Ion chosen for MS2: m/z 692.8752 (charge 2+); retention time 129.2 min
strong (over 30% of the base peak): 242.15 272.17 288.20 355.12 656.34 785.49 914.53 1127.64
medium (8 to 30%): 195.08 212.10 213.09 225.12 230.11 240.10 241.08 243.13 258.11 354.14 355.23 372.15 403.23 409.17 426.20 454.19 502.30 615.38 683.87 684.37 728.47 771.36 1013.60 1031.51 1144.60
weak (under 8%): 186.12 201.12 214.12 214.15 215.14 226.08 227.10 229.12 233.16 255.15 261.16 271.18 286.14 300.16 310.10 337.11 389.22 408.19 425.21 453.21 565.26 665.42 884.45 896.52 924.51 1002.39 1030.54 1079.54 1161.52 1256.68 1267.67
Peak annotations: 186.12 -> internal NV-CO, 201.12 -> internal VE-CO, 214.12 -> internal NV, 229.12 -> internal VE, 230.11 -> a2, 240.10 -> b2-H2O, 241.08 -> b2-NH3, 258.11 -> b2, 271.18 -> y2-NH3, 286.14 -> internal VEG, 288.20 -> y2, 300.16 -> internal EGI, 354.14 -> b3-H2O, 355.12 -> b3-NH3, 372.15 -> b3, 403.23 -> y3, 453.21 -> b4-H2O, 454.19 -> b4-NH3, 502.30 -> y4, 615.38 -> y5, 683.87 -> parent-H2O²⁺, 684.37 -> parent-H2O²⁺ iso1, 728.47 -> y6, 785.49 -> y7, 896.52 -> y8-H2O, 914.53 -> y8, 1013.60 -> y9, 1079.54 -> b10-H2O, 1127.64 -> y10, 1256.68 -> y11
Best hit: QENVEGIIVDLR
Estimated confidence: very strong, 99%
Runners-up: -
Elemental formula: C59H101N17O21
Calculated monoisotopic mass: 1383.7358 Da
Precursor error: +0.0 ppm
Explained intensity: 57%
Backbone bonds with an ion: 10 of 11
Probably mixed in: IQIFLDPTADPR (2+), giving 242.15 -> b2, 272.17 -> y2, 355.23 -> b3, 656.34 -> y6, 771.36 -> y7, 884.45 -> y8, 1031.51 -> y9, 1144.60 -> y10

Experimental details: The sample material stems from Chlorobaculum tepidum TLS. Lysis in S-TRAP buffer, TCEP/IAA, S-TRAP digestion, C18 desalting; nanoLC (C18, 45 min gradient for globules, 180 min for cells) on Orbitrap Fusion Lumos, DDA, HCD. Digested with trypsin. Fragmentation mode: HCD.